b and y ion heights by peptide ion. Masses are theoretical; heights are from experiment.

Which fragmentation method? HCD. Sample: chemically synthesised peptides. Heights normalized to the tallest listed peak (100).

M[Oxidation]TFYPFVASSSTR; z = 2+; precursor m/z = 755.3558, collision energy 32
175.119(3) y1, 249.090(38) b2, 396.159(23) b3, 450.231(2) y4, 476.248(5) y9(2+),
537.263(5) y5, 559.222(2) b4, 608.300(12) y6, 707.368(7) y7, 854.437(6) y8,
951.489(100) y9, 1114.553(25) y10, 1261.621(15) y11, 1362.669(3) y12

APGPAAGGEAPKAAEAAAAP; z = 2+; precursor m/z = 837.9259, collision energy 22
187.108(2) y2, 394.208(2) b5, 465.246(3) b6, 673.839(3) b16(2+), 708.331(4) b9,
709.357(9) b17(2+), 744.876(27) b18(2+), 753.881(1) y18(2+), 779.368(10) b10, 780.394(100) b19(2+),
1210.606(1) y14

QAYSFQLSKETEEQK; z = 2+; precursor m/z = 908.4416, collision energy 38
147.113(33) y1, 200.103(82) b2, 275.171(24) y2, 363.166(100) b3, 404.214(17) y3,
446.225(5) y7(2+), 450.198(10) b4, 533.257(29) y4, 597.267(11) b5, 634.304(50) y5,
725.325(3) b6, 763.347(35) y6, 891.442(29) y7, 978.474(69) y8, 1091.558(44) y9,
1219.616(11) y10, 1366.685(10) y11, 1453.717(10) y12

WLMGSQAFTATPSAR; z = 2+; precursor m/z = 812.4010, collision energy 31
175.119(10) y1, 246.156(1) y2, 300.171(100) b2, 333.188(2) y3, 430.241(89) y4,
488.233(4) b4, 531.289(35) y5, 575.265(2) b5, 602.326(38) y6, 662.819(9) y13(2+),
703.373(76) y7, 774.360(6) b7, 850.442(97) y8, 921.479(84) y9, 1049.537(42) y10,
1136.569(30) y11, 1193.591(95) y12, 1324.631(86) y13, 1437.715(7) y14

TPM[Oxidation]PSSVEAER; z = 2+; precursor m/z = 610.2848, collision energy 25
199.108(8) b2, 511.235(92) y9(2+), 559.761(69) y10(2+), 874.427(100) y8, 1021.462(15) y9

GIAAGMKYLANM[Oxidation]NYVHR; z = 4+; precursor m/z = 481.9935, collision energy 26
156.593(1) y2(2+), 171.113(32) b2, 175.119(12) y1, 242.150(14) b3, 287.658(1) y4(2+),
312.178(16) y2, 313.187(3) b4, 344.680(1) y5(2+), 411.246(28) y3, 418.198(9) y6(2+),
475.219(12) y7(2+), 510.738(11) y8(2+), 519.255(3) y12(3+), 538.262(20) y13(3+), 561.941(29) y14(3+),
567.280(6) y9(2+), 574.310(15) y4, 585.620(100) y15(3+), 648.811(11) y10(2+), 688.353(18) y5,
712.859(10) y11(2+), 778.379(4) y12(2+), 792.407(3) b8, 806.890(20) y13(2+), 807.394(23) b15(2+),
835.388(4) y6, 842.408(6) y14(2+), 949.431(3) y7, 1020.468(3) y8

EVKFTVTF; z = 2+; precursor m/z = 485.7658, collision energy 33
166.086(100) y1, 229.118(2) b2, 267.134(58) y2, 357.213(4) b3, 504.282(9) b4,
605.329(10) b5, 704.398(11) b6, 742.413(8) y6, 805.445(2) b7

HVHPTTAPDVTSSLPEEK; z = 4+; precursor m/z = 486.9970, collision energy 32
147.113(6) y1, 237.135(8) b2, 251.629(7) y4(2+), 276.155(17) y2, 286.651(4) b5(2+),
337.174(10) b6(2+), 372.693(27) b7(2+), 374.194(12) b3, 386.196(5) b11(3+), 405.198(5) y3,
478.733(100) b9(2+), 502.251(95) y4, 514.263(14) b15(3+), 528.267(18) b10(2+), 570.284(4) y16(3+),
572.294(2) b5, 578.791(5) b11(2+), 615.335(12) y5, 673.342(4) b6, 702.367(21) y6,
744.379(33) b7, 789.399(37) y7, 890.447(10) y8, 956.458(28) b9, 1055.527(1) b10